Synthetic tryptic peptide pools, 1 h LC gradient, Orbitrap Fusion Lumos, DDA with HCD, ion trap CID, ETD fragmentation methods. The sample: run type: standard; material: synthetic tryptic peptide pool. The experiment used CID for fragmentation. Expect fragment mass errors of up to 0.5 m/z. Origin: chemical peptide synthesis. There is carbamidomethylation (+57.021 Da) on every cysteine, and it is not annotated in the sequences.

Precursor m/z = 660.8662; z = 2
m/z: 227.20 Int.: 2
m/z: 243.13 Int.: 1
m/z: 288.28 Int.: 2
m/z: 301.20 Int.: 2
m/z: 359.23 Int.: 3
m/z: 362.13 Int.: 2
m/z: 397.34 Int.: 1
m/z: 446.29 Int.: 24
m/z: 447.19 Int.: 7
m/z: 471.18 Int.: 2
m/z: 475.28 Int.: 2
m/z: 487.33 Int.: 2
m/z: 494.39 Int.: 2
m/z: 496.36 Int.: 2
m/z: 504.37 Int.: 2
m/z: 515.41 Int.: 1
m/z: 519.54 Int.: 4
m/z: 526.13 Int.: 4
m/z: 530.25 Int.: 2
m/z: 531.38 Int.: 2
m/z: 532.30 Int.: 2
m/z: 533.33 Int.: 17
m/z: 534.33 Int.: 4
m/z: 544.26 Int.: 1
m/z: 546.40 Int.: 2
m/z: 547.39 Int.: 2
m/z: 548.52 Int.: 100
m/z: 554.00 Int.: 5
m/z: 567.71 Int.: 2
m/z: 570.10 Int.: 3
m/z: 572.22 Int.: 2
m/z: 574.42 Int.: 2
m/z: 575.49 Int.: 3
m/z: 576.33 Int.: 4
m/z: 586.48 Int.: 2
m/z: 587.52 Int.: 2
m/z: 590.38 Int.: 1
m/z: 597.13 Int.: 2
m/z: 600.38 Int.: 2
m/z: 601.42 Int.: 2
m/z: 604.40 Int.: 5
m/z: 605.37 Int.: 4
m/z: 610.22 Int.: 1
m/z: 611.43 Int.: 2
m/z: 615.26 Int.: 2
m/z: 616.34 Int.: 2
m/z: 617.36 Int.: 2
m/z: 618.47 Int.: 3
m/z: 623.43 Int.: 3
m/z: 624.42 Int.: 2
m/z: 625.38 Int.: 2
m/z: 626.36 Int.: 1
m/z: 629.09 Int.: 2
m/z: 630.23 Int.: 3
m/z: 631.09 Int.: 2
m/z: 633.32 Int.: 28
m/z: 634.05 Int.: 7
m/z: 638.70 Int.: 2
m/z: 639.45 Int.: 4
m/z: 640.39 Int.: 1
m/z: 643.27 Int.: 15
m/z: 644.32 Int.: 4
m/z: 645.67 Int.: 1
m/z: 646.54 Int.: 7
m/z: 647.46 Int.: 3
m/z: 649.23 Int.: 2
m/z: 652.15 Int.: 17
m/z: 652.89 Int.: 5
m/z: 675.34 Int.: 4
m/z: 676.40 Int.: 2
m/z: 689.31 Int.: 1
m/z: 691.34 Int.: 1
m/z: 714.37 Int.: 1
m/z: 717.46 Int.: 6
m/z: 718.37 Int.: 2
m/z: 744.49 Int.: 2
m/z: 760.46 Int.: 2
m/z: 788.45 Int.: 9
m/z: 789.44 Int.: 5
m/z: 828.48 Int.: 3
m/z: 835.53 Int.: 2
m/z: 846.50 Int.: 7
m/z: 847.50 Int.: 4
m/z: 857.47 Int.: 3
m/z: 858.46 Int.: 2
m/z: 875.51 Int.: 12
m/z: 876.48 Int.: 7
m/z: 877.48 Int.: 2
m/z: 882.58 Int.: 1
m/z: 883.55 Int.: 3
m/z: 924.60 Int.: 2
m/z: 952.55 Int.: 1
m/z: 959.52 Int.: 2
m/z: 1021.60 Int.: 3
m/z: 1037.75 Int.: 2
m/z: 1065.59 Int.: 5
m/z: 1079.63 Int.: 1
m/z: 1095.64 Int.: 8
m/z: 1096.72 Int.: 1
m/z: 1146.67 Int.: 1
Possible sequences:
- VDFLEAISSALR (99%)
Modified residues: none
Formula: C59H97N15O19
Calculated monoisotopic mass: 1319.7085 Da
Backbone bonds with an ion: 7 of 11
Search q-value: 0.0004
Neutral mass: 1319.718 Da
Cleavage: one end was not made by the enzyme
Assignments: 359.23 -> y(3); 446.29 -> y(4); 533.33 -> y(5); 646.54 -> y(6); 717.46 -> y(7); 846.50 -> y(8); 959.52 -> y(9); 604.40 -> b(5); 675.34 -> b(6); 788.45 -> b(7); 875.51 -> b(8); 828.48 -> y(8)-H2O; 857.47 -> b(8)-H2O; 576.33 -> a(5); 652.15 -> precursor-H2O(2+); 447.19 -> y(4) M+1; 534.33 -> y(5) M+1; 676.40 -> b(6) M+1; 718.37 -> y(7) M+1; 789.44 -> b(7) M+1; 858.46 -> b(8)-H2O M+1; 876.48 -> b(8) M+1